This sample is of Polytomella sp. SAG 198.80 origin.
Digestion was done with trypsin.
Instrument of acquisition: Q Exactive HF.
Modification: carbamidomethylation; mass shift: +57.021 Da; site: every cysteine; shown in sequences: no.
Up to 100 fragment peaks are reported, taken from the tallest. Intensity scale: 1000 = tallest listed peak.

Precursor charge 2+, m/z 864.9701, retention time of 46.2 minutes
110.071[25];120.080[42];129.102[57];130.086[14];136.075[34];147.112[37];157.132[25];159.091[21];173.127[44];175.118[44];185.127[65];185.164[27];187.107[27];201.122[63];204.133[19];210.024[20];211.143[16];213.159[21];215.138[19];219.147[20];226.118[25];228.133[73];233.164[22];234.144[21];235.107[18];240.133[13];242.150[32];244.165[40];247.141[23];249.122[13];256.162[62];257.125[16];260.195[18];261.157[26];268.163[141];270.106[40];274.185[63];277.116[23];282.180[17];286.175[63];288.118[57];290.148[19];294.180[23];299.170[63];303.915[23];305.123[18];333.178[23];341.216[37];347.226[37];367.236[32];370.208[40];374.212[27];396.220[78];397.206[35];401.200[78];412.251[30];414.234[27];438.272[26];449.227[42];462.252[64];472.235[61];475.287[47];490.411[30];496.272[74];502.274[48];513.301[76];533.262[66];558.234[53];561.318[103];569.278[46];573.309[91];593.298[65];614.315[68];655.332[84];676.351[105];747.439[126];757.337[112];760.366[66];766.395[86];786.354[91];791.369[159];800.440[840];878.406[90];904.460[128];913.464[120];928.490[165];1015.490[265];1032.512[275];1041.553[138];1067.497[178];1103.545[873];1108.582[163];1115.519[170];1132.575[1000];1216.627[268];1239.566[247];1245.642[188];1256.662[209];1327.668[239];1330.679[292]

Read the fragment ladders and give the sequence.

For the precursor at m/z 864.9701 in charge state 2+, the neutral mass is 1727.926 Da.

With water plus a proton (19.018) as the starting point, the y ladder from the C-terminus reads:
y1 147.112: +128.094 = K
y2 234.144: +87.032 = S
y3 347.226: +113.082 = L/I
y4 462.252: +115.026 = D
y5 561.318: +99.066 = V
y6 676.351: +115.033 = D
y7 791.369: +115.018 = tentatively D
y8 904.460: +113.091 = L/I
y9 1032.512: +128.052 = Q
y10 1103.545: +71.033 = A
y11 1216.627: +113.082 = L/I
y12 1330.679: +114.052 = N
From the end of the y ladder to the whole peptide (MH+): 398.25 = a gap, not read here

b series, read from the N-terminus, starting from a proton (1.007):
b2 187.107: +186.100 = a gap (could be S + V, in either order)
b3 286.175: +99.068 = V
b5 513.301: +227.126 = a gap (could be A + R, or L/I + N, or Q + V, in either order)

b 286.175 plus y 1330.679 differs from the neutral mass plus two protons by 113.09 = L/I

Combined: <186.100>VLNLAQL<115.018>DVDLSK. These steps give only the mass of each gap. L is written for L/I.

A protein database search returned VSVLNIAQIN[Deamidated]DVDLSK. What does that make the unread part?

186.100 = VS (calculated 186.100)
115.018 = N[Deamidated] (calculated 115.027)
The peptide's calculated mass is 1727.931 Da.

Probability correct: 99%
Explained peaks:
y(1)	147.112
y(2)	234.144
y(3)	347.226
y(4)	462.252
y(5)	561.318
y(6)	676.351
y(7)	791.369
y(8)	904.460
y(9)	1032.512
y(10)	1103.545
y(11)	1216.627
y(12)	1330.679
b(2)	187.107
b(3)	286.175
b(5)	513.301
y(1)-18	129.102
y(1)-17	130.086
y(9)-17	1015.490
b(3)-18	268.163
b(5)-17	496.272
int(NIA)	299.170
int(LNI)	341.216
int(LNIA)	412.251
int(SVLN)	414.234